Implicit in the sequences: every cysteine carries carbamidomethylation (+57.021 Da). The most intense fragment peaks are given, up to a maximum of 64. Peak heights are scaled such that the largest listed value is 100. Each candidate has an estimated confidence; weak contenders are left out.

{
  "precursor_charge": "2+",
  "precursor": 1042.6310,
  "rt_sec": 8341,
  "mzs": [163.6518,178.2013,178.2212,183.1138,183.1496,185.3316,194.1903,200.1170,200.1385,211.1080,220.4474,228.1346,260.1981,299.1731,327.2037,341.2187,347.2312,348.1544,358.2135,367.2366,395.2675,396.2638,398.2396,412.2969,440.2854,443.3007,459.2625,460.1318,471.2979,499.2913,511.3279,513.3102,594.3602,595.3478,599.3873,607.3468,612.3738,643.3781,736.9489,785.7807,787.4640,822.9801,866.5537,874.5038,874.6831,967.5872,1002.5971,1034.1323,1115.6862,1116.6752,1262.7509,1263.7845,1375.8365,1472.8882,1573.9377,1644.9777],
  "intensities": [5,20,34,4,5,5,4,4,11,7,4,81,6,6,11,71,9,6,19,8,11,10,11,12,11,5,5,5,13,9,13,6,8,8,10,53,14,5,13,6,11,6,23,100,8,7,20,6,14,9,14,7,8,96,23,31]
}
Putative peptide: LNLVATPLFLKPGIPYSIK (0.99)
Modifications: none
Elemental formula: C102H166N22O24
Precursor error: +1.4 ppm
Intensity explained: 75%
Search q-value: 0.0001
Residues the ladder does not order: L1-N2, P12-I14, P15-Y16, I18-K19
Peaks accounted for:
260.1981,y2
347.2312,y3
607.3468,y5
874.5038,y8
1002.5971,y9
1115.6862,y10
1262.7509,y11
1375.8365,y12
1472.8882,y13
736.9489,y13^2
1573.9377,y14
787.4640,y14^2
1644.9777,y15
822.9801,y15^2
228.1346,b2
341.2187,b3
440.2854,b4
511.3279,b5
612.3738,b6
211.1080,b2-NH3
594.3602,b6-H2O
595.3478,b6-NH3
200.1385,a2
327.2037,int NLV
348.1544,int PYS
358.2135,int PLF
396.2638,int LKPG
398.2396,int NLVA
459.2625,int TPLF
471.2979,int PLFL

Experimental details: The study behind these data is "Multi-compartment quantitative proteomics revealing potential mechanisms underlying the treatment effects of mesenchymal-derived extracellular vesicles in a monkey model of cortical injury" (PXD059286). Species sampled: Macaca mulatta. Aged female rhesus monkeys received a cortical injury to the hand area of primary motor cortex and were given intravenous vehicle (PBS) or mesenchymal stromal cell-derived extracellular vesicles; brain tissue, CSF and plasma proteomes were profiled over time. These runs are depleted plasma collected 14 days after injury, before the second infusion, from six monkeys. High Select depletion of abundant plasma proteins, detergent-cocktail extraction, precipitation and on-pellet trypsin digestion (SEPOD); nano-LC on 65 cm CSH C18 column, 180 min gradient, Orbitrap Fusion Lumos DDA, 240k MS1, HCD MS2 in Orbitrap. Sample conditions: material: depleted plasma; health: cortical injury of primary motor cortex; time: 14 days after injury (before second infusion). Protease: trypsin. Spectra from Orbitrap Fusion Lumos, fragmentation method HCD.